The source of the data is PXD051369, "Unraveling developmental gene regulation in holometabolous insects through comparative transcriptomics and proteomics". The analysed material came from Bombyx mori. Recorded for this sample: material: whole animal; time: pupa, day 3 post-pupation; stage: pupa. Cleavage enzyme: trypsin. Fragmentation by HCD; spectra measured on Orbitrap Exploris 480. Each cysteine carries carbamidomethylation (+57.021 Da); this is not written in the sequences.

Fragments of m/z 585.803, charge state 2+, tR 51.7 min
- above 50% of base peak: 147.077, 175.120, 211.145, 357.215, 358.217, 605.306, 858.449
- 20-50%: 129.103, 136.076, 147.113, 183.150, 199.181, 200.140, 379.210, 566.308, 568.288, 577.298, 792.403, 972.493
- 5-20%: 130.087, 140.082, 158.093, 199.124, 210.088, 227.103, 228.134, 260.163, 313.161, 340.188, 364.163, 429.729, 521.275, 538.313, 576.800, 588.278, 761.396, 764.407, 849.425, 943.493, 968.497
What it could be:
1. (ac)-RNPGVPEGFR, probability 90%
Modifications: acetylation on the N-terminus; Intensity explained: 41%; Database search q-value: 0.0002; Neutral mass: 1169.591 Da
Peak labels:
858.449,y8
605.306,y5
175.120,y1
379.210,y3
972.493,y9
566.308,b5
792.403,b7
577.298,prec-NH3 2+
576.800,prec-H2O 2+
158.093,y1-NH3
849.425,b8
588.278,y5-NH3
429.729,y8 2+
538.313,a5
761.396,y7
313.161,b2
764.407,a7